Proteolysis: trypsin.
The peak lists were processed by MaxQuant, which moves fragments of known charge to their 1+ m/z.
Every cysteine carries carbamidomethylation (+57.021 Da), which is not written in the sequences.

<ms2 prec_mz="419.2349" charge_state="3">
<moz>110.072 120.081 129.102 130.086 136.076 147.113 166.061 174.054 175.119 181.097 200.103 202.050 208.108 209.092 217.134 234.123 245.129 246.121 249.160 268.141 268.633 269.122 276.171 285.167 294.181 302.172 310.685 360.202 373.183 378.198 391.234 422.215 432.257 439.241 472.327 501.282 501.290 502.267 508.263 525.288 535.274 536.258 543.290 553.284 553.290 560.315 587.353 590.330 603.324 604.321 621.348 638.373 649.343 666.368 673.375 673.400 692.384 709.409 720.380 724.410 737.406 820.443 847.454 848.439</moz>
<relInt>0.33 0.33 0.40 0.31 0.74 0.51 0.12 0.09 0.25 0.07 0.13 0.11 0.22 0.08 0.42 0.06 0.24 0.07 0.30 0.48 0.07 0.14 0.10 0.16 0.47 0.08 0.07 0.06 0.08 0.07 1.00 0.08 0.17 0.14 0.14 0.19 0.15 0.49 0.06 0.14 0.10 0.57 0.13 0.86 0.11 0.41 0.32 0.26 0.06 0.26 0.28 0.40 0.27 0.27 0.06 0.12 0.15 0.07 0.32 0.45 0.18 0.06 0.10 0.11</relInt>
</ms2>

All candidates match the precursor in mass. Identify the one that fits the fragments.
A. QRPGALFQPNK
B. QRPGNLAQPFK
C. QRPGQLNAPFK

B, sequence QRPGNLAQPFK.

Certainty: firm
What each peak is: 147.113 is y1, 294.181 is y2, 391.234 is y3, 590.330 is y5, 285.167 is b2, 439.241 is b4, 553.284 is b5, 666.368 is b6, 737.406 is b7, 129.102 is y1-H2O, 130.086 is y1-NH3, 276.171 is y2-H2O, 501.282 is y4-H2O, 502.267 is y4-NH3, 268.141 is b2-NH3, 422.215 is b4-NH3, 535.274 is b5-H2O, 536.258 is b5-NH3, 268.633 is b5-NH3++, 649.343 is b6-NH3, 720.380 is b7-NH3, 360.202 is b7-H2O++, 847.454 is b8-H2O, 848.439 is b8-NH3, 525.288 is a5, 638.373 is a6, 709.409 is a7, 200.103 is AQ internal, 217.134 is PF-CO internal, 245.129 is PF internal, 120.081 is immonium F